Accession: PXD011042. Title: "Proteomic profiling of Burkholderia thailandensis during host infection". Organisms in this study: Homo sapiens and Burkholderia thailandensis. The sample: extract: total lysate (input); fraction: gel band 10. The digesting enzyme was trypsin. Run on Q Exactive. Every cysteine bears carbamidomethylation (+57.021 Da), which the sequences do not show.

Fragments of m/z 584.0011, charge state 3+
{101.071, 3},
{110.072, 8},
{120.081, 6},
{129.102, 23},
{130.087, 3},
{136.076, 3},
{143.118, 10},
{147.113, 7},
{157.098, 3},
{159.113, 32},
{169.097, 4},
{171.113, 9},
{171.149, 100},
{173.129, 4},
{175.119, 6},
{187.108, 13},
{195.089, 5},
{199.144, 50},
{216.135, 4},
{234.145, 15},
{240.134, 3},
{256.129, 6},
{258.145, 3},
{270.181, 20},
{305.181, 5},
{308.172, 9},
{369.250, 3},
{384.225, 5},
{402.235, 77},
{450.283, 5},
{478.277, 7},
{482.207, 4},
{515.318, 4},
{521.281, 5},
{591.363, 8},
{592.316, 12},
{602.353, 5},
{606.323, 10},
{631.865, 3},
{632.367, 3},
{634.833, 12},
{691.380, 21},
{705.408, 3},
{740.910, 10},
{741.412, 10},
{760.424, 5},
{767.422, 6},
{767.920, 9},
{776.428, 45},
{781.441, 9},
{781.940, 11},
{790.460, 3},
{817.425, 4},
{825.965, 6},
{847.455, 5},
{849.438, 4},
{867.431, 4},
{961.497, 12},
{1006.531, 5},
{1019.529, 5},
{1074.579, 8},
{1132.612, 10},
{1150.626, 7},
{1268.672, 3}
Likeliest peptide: VVAVIGHLNSGTSIPASK, secure, 99%
Modified residues: none
Calculated monoisotopic mass: 1748.9785 Da
Mass error: +1.7 ppm
Explained intensity: 74%
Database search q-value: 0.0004
Source protein: Periplasmic binding family protein (C7S16_4542, A0AAW9CP59)
Taxon: Burkholderia thailandensis
Fragment matches: 171.149 (a(2)), 402.235 (y(4)), 199.144 (b(2)), 776.428 (y(16)++), 129.102 (y(1)-H2O), 691.380 (y(14)++), 270.181 (b(3)), 234.145 (y(2)), 961.497 (y(10)), 634.833 (y(13)++), 741.412 (y(15)++ M+1), 740.910 (y(15)++), 606.323 (y(12)++), 143.118 (int. VA-CO), 308.172 (int. IGH), 171.113 (int. VA), 767.920 (y(16)-NH3++), 1074.579 (y(11)), 110.072 (immonium H), 147.113 (y(1)), 256.129 (int. PAS), 767.422 (y(16)-H2O++), 825.965 (y(17)++), 384.225 (y(4)-H2O), 195.089 (int. GH), 760.424 (y(8)), 847.455 (y(9)), 602.353 (y(6)), 305.181 (y(3)), 169.097 (int. PA), 515.318 (y(5)), 216.135 (y(2)-H2O), 130.087 (y(1)-NH3), 369.250 (b(4)), 1268.672 (y(13))